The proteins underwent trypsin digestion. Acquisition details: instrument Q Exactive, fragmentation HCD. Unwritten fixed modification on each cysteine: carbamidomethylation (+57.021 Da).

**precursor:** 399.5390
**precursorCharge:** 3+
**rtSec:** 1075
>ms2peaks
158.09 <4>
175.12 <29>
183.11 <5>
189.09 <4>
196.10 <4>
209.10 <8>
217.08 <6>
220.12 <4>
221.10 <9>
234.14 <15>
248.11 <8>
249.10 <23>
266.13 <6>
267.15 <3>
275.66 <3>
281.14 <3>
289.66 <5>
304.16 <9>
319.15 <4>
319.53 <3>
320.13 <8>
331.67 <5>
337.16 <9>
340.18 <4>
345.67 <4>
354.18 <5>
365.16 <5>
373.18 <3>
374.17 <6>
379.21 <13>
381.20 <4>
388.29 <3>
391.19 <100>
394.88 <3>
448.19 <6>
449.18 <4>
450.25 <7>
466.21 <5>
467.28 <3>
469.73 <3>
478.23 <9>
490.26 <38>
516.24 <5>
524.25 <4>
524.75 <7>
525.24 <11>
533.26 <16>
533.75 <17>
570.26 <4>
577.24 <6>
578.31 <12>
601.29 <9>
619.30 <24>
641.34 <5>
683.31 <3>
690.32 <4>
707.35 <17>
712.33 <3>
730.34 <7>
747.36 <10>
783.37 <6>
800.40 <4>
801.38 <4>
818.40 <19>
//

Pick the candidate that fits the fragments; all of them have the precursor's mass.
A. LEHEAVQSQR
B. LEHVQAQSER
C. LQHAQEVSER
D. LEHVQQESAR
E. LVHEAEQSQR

C = LQHAQEVSER. b and y ion matches: 1 for A, 4 for B, 15 for C, 2 for D and 1 for E.

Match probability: 0.99
Labelled peaks: 175.12 y1 | 304.16 y2 | 391.19 y3 | 196.10 y3^2+ | 490.26 y4 | 619.30 y5 | 747.36 y6 | 818.40 y7 | 478.23 y8^2+ | 379.21 b3 | 450.25 b4 | 578.31 b5 | 289.66 b5^2+ | 707.35 b6 | 354.18 b6^2+ | 158.09 y1-17 | 373.18 y3-18 | 374.17 y3-17 | 601.29 y5-18 | 730.34 y6-17 | 800.40 y7-18 | 801.38 y7-17 | 533.26 y9-18^2+ | 533.75 y9-17^2+ | 281.14 b5-17^2+ | 690.32 b6-17 | 345.67 b6-17^2+ | 189.09 internal SE-28 | 209.10 internal HA | 217.08 internal SE | 266.13 internal QH | 337.16 internal QHA